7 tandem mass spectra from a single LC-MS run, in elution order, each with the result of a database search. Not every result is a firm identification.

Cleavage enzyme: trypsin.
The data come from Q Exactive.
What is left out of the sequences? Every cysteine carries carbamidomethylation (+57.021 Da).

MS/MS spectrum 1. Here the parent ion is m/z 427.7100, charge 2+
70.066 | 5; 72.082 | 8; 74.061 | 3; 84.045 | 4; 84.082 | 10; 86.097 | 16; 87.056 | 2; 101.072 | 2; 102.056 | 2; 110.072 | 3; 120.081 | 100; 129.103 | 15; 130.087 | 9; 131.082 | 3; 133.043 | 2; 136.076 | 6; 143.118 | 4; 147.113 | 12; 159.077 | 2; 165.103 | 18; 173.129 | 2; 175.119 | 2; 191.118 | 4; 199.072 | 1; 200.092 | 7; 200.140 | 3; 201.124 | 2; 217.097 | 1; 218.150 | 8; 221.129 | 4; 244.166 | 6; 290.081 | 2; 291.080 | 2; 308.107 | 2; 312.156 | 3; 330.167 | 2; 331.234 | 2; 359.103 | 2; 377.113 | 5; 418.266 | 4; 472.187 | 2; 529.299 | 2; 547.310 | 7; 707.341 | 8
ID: FCESLAK - 0.95
Labelled peaks:
70.066 | 5 <none>; 72.082 | 8 <none>; 74.061 | 3 <none>; 84.045 | 4 <E-H2O immonium>; 84.082 | 10 <K-NH3 immonium>; 86.097 | 16 <L/I immonium>; 87.056 | 2 <none>; 101.072 | 2 <none>; 102.056 | 2 <E immonium>; 110.072 | 3 <none>; 120.081 | 100 <F immonium>; 129.103 | 15 <y1-H2O>; 130.087 | 9 <y1-NH3>; 131.082 | 3 <none>; 133.043 | 2 <C(cam) immonium>; 136.076 | 6 <none>; 143.118 | 4 <none>; 147.113 | 12 <y1>; 159.077 | 2 <none>; 165.103 | 18 <none>; 173.129 | 2 <none>; 175.119 | 2 <none>; 191.118 | 4 <none>; 199.072 | 1 <none>; 200.092 | 7 <none>; 200.140 | 3 <y2-H2O>; 201.124 | 2 <y2-NH3>; 217.097 | 1 <none>; 218.150 | 8 <y2>; 221.129 | 4 <none>; 244.166 | 6 <none>; 290.081 | 2 <internal CE>; 291.080 | 2 <none>; 308.107 | 2 <b2>; 312.156 | 3 <internal ESL-H2O>; 330.167 | 2 <internal ESL>; 331.234 | 2 <y3>; 359.103 | 2 <internal CES-H2O>; 377.113 | 5 <internal CES>; 418.266 | 4 <y4>; 472.187 | 2 <none>; 529.299 | 2 <y5-H2O>; 547.310 | 7 <y5>; 707.341 | 8 <y6>

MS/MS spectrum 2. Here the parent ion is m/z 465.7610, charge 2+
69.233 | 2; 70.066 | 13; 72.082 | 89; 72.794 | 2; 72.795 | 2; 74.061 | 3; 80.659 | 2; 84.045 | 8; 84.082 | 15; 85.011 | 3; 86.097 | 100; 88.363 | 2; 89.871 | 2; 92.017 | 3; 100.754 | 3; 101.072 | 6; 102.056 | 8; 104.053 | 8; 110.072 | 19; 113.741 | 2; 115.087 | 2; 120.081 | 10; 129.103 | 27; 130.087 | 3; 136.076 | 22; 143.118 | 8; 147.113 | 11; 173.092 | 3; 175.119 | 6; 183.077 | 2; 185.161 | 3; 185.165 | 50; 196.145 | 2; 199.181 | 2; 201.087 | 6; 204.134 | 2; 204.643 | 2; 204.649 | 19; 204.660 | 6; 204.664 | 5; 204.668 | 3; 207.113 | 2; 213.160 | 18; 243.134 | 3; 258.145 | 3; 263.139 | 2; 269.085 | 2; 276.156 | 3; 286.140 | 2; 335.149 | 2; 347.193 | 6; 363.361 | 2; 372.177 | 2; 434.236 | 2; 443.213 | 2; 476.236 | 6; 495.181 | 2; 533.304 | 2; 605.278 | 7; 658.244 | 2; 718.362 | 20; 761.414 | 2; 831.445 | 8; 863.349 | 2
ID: VLLEEAEK - 0.99
Labelled peaks:
69.233 | 2 <none>; 70.066 | 13 <none>; 72.082 | 89 <V immonium>; 72.794 | 2 <none>; 72.795 | 2 <none>; 74.061 | 3 <none>; 80.659 | 2 <none>; 84.045 | 8 <E-H2O immonium>; 84.082 | 15 <K-NH3 immonium>; 85.011 | 3 <none>; 86.097 | 100 <L/I immonium>; 88.363 | 2 <none>; 89.871 | 2 <none>; 92.017 | 3 <none>; 100.754 | 3 <none>; 101.072 | 6 <none>; 102.056 | 8 <E immonium>; 104.053 | 8 <none>; 110.072 | 19 <none>; 113.741 | 2 <none>; 115.087 | 2 <none>; 120.081 | 10 <none>; 129.103 | 27 <y1-H2O>; 130.087 | 3 <y1-NH3>; 136.076 | 22 <none>; 143.118 | 8 <none>; 147.113 | 11 <y1>; 173.092 | 3 <internal EA-CO>; 175.119 | 6 <none>; 183.077 | 2 <internal EA-H2O>; 185.161 | 3 <none>; 185.165 | 50 <a2>; 196.145 | 2 <none>; 199.181 | 2 <none>; 201.087 | 6 <internal EA>; 204.134 | 2 <none>; 204.643 | 2 <none>; 204.649 | 19 <none>; 204.660 | 6 <none>; 204.664 | 5 <none>; 204.668 | 3 <none>; 207.113 | 2 <none>; 213.160 | 18 <b2>; 243.134 | 3 <internal LE>; 258.145 | 3 <y2-H2O>; 263.139 | 2 <none>; 269.085 | 2 <none>; 276.156 | 3 <y2>; 286.140 | 2 <none>; 335.149 | 2 <none>; 347.193 | 6 <y3>; 363.361 | 2 <none>; 372.177 | 2 <internal LEE>; 434.236 | 2 <none>; 443.213 | 2 <internal LEEA>; 476.236 | 6 <y4>; 495.181 | 2 <none>; 533.304 | 2 <none>; 605.278 | 7 <y5>; 658.244 | 2 <none>; 718.362 | 20 <y6>; 761.414 | 2 <none>; 831.445 | 8 <y7>; 863.349 | 2 <none>

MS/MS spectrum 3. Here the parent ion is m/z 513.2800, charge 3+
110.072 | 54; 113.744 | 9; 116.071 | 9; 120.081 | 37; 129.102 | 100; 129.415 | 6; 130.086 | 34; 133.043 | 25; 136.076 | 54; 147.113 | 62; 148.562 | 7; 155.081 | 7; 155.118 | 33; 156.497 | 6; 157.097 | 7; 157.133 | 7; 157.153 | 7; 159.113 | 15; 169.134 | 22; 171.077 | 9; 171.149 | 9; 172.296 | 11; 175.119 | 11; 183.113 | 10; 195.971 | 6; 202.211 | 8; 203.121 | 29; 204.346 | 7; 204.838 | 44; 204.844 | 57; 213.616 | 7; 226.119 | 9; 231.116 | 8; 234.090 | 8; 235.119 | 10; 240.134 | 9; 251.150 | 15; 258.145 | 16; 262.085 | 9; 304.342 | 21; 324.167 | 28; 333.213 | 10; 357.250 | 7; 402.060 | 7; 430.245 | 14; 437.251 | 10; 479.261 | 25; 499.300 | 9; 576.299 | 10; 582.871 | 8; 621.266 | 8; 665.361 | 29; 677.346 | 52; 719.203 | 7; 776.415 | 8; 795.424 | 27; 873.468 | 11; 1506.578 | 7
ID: SVHLLDPVTGKDEK - 0.99
Labelled peaks:
110.072 | 54 <H immonium>; 113.744 | 9 <none>; 116.071 | 9 <none>; 120.081 | 37 <none>; 129.102 | 100 <y1-H2O>; 129.415 | 6 <none>; 130.086 | 34 <y1-NH3>; 133.043 | 25 <none>; 136.076 | 54 <none>; 147.113 | 62 <y1>; 148.562 | 7 <none>; 155.081 | 7 <none>; 155.118 | 33 <none>; 156.497 | 6 <none>; 157.097 | 7 <none>; 157.133 | 7 <none>; 157.153 | 7 <none>; 159.113 | 15 <a2>; 169.134 | 22 <none>; 171.077 | 9 <none>; 171.149 | 9 <none>; 172.296 | 11 <none>; 175.119 | 11 <none>; 183.113 | 10 <none>; 195.971 | 6 <none>; 202.211 | 8 <none>; 203.121 | 29 <none>; 204.346 | 7 <none>; 204.838 | 44 <none>; 204.844 | 57 <none>; 213.616 | 7 <none>; 226.119 | 9 <none>; 231.116 | 8 <none>; 234.090 | 8 <none>; 235.119 | 10 <none>; 240.134 | 9 <none>; 251.150 | 15 <none>; 258.145 | 16 <y2-H2O>; 262.085 | 9 <none>; 304.342 | 21 <none>; 324.167 | 28 <b3>; 333.213 | 10 <none>; 357.250 | 7 <none>; 402.060 | 7 <none>; 430.245 | 14 <none>; 437.251 | 10 <b4>; 479.261 | 25 <internal HLLD>; 499.300 | 9 <none>; 576.299 | 10 <y5>; 582.871 | 8 <none>; 621.266 | 8 <none>; 665.361 | 29 <b6>; 677.346 | 52 <y6>; 719.203 | 7 <none>; 776.415 | 8 <y7>; 795.424 | 27 <none>; 873.468 | 11 <y8>; 1506.578 | 7 <none>

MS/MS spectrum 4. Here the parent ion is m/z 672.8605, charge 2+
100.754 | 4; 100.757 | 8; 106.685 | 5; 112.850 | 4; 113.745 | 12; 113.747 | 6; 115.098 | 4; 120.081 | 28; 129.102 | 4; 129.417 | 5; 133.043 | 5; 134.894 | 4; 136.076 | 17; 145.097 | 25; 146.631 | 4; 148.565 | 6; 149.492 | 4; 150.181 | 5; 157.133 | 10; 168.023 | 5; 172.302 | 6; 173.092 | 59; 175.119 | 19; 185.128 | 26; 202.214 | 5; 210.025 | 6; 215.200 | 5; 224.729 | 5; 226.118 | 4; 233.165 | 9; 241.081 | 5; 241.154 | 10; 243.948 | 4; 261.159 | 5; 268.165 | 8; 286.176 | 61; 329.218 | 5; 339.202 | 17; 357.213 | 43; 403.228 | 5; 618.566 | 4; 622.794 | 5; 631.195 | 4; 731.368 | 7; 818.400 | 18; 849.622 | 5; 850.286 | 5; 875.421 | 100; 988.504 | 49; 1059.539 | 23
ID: no reliable match

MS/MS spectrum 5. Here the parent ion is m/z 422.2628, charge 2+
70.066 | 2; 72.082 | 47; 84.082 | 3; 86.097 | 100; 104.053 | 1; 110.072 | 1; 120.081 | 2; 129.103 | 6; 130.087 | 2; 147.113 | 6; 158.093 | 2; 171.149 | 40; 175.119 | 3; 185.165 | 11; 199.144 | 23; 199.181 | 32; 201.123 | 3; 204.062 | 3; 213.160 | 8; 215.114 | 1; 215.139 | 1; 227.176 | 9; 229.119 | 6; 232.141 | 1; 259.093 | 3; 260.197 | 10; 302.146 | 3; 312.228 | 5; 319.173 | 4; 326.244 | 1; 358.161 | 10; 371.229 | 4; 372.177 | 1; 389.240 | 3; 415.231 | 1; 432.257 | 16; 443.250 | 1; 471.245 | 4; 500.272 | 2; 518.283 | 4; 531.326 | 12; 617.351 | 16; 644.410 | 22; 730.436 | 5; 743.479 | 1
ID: LLVEEIK - 0.95
Labelled peaks:
70.066 | 2 <none>; 72.082 | 47 <V immonium>; 84.082 | 3 <K-NH3 immonium>; 86.097 | 100 <L/I immonium>; 104.053 | 1 <none>; 110.072 | 1 <none>; 120.081 | 2 <none>; 129.103 | 6 <y1-H2O>; 130.087 | 2 <y1-NH3>; 147.113 | 6 <y1>; 158.093 | 2 <none>; 171.149 | 40 <none>; 175.119 | 3 <none>; 185.165 | 11 <internal LV-CO>; 199.144 | 23 <none>; 199.181 | 32 <a2>; 201.123 | 3 <internal VE-CO>; 204.062 | 3 <none>; 213.160 | 8 <internal LV>; 215.114 | 1 <none>; 215.139 | 1 <none>; 227.176 | 9 <b2>; 229.119 | 6 <internal VE>; 232.141 | 1 <none>; 259.093 | 3 <internal EE>; 260.197 | 10 <y2>; 302.146 | 3 <none>; 312.228 | 5 <none>; 319.173 | 4 <none>; 326.244 | 1 <b3>; 358.161 | 10 <internal VEE>; 371.229 | 4 <y3-H2O>; 372.177 | 1 <internal EEI>; 389.240 | 3 <y3>; 415.231 | 1 <none>; 432.257 | 16 <none>; 443.250 | 1 <none>; 471.245 | 4 <internal LVEE>; 500.272 | 2 <y4-H2O>; 518.283 | 4 <y4>; 531.326 | 12 <none>; 617.351 | 16 <y5>; 644.410 | 22 <none>; 730.436 | 5 <y6>; 743.479 | 1 <none>

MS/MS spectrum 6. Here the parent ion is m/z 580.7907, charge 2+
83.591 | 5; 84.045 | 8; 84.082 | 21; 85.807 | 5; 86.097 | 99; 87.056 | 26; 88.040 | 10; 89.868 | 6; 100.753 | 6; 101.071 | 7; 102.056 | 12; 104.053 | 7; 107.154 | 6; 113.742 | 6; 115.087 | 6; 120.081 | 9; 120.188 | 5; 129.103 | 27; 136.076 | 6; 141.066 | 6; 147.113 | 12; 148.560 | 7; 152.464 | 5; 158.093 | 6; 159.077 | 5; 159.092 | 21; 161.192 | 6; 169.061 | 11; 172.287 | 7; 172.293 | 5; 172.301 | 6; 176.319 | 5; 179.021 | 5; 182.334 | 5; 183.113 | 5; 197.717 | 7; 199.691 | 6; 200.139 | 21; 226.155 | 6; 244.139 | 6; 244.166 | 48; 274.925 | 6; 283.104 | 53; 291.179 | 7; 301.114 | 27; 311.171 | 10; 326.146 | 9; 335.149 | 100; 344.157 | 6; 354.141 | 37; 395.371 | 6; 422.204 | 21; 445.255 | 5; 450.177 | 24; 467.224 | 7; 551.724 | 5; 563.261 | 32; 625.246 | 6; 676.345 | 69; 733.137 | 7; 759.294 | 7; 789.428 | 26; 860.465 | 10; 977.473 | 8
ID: EGNALLLDCR - 0.99
Labelled peaks:
83.591 | 5 <none>; 84.045 | 8 <E-H2O immonium>; 84.082 | 21 <none>; 85.807 | 5 <none>; 86.097 | 99 <L/I immonium>; 87.056 | 26 <N immonium>; 88.040 | 10 <D immonium>; 89.868 | 6 <none>; 100.753 | 6 <none>; 101.071 | 7 <none>; 102.056 | 12 <a1>; 104.053 | 7 <none>; 107.154 | 6 <none>; 113.742 | 6 <none>; 115.087 | 6 <none>; 120.081 | 9 <none>; 120.188 | 5 <none>; 129.103 | 27 <none>; 136.076 | 6 <none>; 141.066 | 6 <none>; 147.113 | 12 <none>; 148.560 | 7 <none>; 152.464 | 5 <none>; 158.093 | 6 <y1-NH3>; 159.077 | 5 <a2>; 159.092 | 21 <none>; 161.192 | 6 <none>; 169.061 | 11 <b2-H2O>; 172.287 | 7 <none>; 172.293 | 5 <none>; 172.301 | 6 <none>; 176.319 | 5 <none>; 179.021 | 5 <none>; 182.334 | 5 <none>; 183.113 | 5 <none>; 197.717 | 7 <none>; 199.691 | 6 <none>; 200.139 | 21 <none>; 226.155 | 6 <none>; 244.139 | 6 <none>; 244.166 | 48 <none>; 274.925 | 6 <none>; 283.104 | 53 <b3-H2O>; 291.179 | 7 <none>; 301.114 | 27 <b3>; 311.171 | 10 <none>; 326.146 | 9 <none>; 335.149 | 100 <y2>; 344.157 | 6 <none>; 354.141 | 37 <b4-H2O>; 395.371 | 6 <none>; 422.204 | 21 <none>; 445.255 | 5 <none>; 450.177 | 24 <y3>; 467.224 | 7 <b5-H2O>; 551.724 | 5 <none>; 563.261 | 32 <y4>; 625.246 | 6 <none>; 676.345 | 69 <y5>; 733.137 | 7 <none>; 759.294 | 7 <none>; 789.428 | 26 <y6>; 860.465 | 10 <y7>; 977.473 | 8 <none>

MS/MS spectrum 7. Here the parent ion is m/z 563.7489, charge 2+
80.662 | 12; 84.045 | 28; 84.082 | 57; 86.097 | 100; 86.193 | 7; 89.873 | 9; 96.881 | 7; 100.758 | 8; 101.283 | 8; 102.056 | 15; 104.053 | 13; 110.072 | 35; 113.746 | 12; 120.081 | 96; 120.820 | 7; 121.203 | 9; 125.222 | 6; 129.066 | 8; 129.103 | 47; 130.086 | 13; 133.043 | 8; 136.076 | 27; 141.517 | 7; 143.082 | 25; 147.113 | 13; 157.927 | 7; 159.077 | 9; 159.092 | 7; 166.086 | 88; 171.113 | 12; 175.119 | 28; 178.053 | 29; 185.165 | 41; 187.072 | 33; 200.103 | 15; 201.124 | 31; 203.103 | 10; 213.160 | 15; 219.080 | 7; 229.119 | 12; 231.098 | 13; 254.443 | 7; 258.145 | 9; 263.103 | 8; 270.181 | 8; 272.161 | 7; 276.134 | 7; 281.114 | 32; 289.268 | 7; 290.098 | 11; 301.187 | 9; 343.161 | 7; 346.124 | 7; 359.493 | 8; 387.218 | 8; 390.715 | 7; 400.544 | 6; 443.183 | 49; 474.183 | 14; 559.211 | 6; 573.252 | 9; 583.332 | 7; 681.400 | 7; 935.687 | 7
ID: not identified